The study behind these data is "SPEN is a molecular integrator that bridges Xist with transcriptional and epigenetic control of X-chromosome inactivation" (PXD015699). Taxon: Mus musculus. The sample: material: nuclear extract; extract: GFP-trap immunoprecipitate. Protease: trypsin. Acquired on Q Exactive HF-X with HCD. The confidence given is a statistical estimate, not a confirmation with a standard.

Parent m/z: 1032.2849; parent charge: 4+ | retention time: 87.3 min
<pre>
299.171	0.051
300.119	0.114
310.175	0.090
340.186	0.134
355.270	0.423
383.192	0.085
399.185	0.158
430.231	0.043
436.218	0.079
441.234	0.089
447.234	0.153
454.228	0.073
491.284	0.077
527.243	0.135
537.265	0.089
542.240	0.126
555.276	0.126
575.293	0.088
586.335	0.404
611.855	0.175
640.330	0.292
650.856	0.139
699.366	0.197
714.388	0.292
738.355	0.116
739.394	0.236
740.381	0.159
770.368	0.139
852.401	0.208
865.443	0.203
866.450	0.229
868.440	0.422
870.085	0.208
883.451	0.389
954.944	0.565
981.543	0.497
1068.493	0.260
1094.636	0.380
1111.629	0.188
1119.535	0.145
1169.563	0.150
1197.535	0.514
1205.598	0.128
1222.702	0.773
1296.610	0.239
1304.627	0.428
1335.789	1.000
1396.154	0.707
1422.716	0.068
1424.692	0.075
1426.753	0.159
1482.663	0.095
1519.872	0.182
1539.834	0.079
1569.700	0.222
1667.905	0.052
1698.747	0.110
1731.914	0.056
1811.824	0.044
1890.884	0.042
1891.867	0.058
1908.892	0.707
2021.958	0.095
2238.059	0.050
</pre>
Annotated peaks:
  310.175 y2
  447.234 y3
  575.293 y4
  738.355 y5
  852.401 y6
  1068.493 y8
  1197.535 y9
  1296.610 y10
  1482.663 y12
  1569.700 y13
  1698.747 y14
  1811.824 y15
  1908.892 y16
  954.944 y16++
  2021.958 y17
  1169.563 y20++
  1396.154 y25++
  355.270 b3
  491.284 b9++
  1094.636 b10
  1222.702 b11
  611.855 b11++
  1335.789 b12
  1519.872 b14
  1890.884 y16-H2O
  1891.867 y16-NH3
  299.171 internal GLQ
  340.186 internal PLE
  383.192 internal PSPT
  430.231 internal TSQL
  441.234 internal PTLE
  454.228 internal PSPTA
  555.276 internal PSPTAT
Sequence: KIIPTLEEGLQLPSPTATSQLPLESDAVECLNYQHYK, very high, 99%
Calculated mass: 4125.0980 Da
Protein: Heterogeneous nuclear ribonucleoprotein K (Hnrnpk, P61979)
Residues: 103-139
Observed mass: 4125.110 Da